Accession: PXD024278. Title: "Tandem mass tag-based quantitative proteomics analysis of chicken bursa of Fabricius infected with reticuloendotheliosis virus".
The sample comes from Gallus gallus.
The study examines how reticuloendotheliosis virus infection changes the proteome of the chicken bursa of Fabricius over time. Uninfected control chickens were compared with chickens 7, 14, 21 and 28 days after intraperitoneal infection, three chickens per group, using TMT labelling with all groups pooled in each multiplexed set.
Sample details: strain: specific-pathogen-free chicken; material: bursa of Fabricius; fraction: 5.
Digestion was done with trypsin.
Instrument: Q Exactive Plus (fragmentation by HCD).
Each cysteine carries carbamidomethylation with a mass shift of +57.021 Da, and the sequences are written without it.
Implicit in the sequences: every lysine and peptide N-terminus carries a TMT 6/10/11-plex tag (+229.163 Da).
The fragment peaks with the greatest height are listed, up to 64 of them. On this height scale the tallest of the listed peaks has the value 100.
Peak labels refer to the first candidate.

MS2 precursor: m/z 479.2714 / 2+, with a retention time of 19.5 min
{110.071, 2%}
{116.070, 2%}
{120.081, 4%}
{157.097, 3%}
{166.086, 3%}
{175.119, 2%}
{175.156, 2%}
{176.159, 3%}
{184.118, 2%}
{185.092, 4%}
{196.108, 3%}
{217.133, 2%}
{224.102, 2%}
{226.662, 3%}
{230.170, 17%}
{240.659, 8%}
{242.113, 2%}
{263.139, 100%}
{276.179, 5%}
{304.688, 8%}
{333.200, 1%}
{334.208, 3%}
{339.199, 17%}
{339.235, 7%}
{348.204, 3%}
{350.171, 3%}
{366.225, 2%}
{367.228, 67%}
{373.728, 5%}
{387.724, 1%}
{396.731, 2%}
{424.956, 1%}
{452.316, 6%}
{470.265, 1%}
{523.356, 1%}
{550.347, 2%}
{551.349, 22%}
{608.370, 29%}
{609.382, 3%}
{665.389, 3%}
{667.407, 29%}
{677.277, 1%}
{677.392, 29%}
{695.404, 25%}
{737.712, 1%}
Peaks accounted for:
110.071,imm. H
120.081,imm. F
157.097,SP-CO internal
166.086,y1
185.092,SP internal
224.102,GSP-H2O internal
230.170,intact tag
242.113,GSP internal
263.139,y2
304.688,b4^2
339.199,b5-H2O^2
339.235,a1
348.204,b5^2
350.171,y3
367.228,b1
387.724,b6-H2O^2
396.731,b6^2
452.316,a2
470.265,parent-H2O^2
523.356,a3
551.349,b3
608.370,b4
667.407,a5
677.392,b5-H2O
695.404,b5
Potential peptides:
#1 HIAGSPF (0.90)
Theoretical neutral mass: 956.5283 Da; Error: -0.0 ppm; Precursor neutral mass: 956.528 Da; Stretches of unproven order: I2-A3